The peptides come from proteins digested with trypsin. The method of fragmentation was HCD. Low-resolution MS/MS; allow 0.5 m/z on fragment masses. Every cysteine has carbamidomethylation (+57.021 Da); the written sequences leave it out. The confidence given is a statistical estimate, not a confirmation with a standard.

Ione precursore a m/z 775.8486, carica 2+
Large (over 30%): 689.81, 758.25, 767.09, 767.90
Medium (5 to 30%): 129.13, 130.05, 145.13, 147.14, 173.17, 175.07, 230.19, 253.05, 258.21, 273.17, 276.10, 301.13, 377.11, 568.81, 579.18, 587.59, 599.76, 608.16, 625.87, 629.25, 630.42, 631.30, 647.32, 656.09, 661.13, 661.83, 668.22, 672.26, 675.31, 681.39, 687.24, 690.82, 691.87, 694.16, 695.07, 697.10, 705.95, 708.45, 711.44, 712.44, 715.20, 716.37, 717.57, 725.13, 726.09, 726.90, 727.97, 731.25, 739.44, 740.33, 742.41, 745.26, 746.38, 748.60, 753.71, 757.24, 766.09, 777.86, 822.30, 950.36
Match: TAGANGEQKDSDTEK
Match probability: 99%
Theoretical neutral mass: 1549.6856 Da | Precursor mass error: -1.9 ppm | Share of listed intensity explained: 40% | Cleavages seen: 11 of 14 | Measured neutral mass: 1549.683 Da | Stretches of unproven order: T1-A2, G6-E7, S11-D12
Peak assignments:
147.14  y1
276.10  y2
377.11  y3
579.18  y5
694.16  y6
822.30  y7
950.36  y8
568.81  y10^2
625.87  y11^2
689.81  y13^2
173.17  b2
230.19  b3
301.13  b4
145.13  a2
273.17  a4
767.09  prec-H2O^2
695.07  y6 isotope